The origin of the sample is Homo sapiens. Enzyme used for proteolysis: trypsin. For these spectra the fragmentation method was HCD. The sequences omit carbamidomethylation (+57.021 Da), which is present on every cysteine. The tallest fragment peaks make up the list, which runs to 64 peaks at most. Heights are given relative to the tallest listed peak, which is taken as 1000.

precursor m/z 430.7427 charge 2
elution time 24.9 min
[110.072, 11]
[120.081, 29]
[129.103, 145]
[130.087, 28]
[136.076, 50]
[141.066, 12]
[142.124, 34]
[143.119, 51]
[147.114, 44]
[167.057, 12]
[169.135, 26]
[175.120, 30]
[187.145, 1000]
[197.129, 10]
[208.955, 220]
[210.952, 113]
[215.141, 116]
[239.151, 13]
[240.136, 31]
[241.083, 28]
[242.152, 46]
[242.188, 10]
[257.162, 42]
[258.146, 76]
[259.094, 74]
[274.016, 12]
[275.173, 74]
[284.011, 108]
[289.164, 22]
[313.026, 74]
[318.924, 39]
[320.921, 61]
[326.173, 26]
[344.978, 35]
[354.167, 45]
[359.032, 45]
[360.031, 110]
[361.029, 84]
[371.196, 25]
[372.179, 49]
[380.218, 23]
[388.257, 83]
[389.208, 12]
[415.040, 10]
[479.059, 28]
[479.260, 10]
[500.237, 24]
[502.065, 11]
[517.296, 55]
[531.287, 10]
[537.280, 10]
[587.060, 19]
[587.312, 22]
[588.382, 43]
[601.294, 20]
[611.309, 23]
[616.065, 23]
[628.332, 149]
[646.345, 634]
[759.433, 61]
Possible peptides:
1) TIEELQK | 80%
2) TLEEIQK | 15%
Mass alone cannot separate the I and L versions.
Fragment matches for the leading candidate:
[110.072, 11] = ?
[120.081, 29] = ?
[129.103, 145] = y1-H2O
[130.087, 28] = y1-NH3
[136.076, 50] = ?
[141.066, 12] = ?
[142.124, 34] = ?
[143.119, 51] = ?
[147.114, 44] = y1
[167.057, 12] = ?
[169.135, 26] = ?
[175.120, 30] = ?
[187.145, 1000] = a2
[197.129, 10] = b2-H2O
[208.955, 220] = ?
[210.952, 113] = ?
[215.141, 116] = b2
[239.151, 13] = ?
[240.136, 31] = ?
[241.083, 28] = internal EE-H2O
[242.152, 46] = internal LQ
[242.188, 10] = ?
[257.162, 42] = y2-H2O
[258.146, 76] = y2-NH3
[259.094, 74] = internal EE
[274.016, 12] = ?
[275.173, 74] = y2
[284.011, 108] = ?
[289.164, 22] = ?
[313.026, 74] = ?
[318.924, 39] = ?
[320.921, 61] = ?
[326.173, 26] = b3-H2O
[344.978, 35] = ?
[354.167, 45] = internal IEE-H2O
[359.032, 45] = ?
[360.031, 110] = ?
[361.029, 84] = ?
[371.196, 25] = internal ELQ
[372.179, 49] = internal IEE
[380.218, 23] = y6^2
[388.257, 83] = y3
[389.208, 12] = ?
[415.040, 10] = ?
[479.059, 28] = ?
[479.260, 10] = ?
[500.237, 24] = internal EELQ
[502.065, 11] = ?
[517.296, 55] = y4
[531.287, 10] = ?
[537.280, 10] = ?
[587.060, 19] = ?
[587.312, 22] = ?
[588.382, 43] = ?
[601.294, 20] = ?
[611.309, 23] = ?
[616.065, 23] = ?
[628.332, 149] = y5-H2O
[646.345, 634] = y5
[759.433, 61] = y6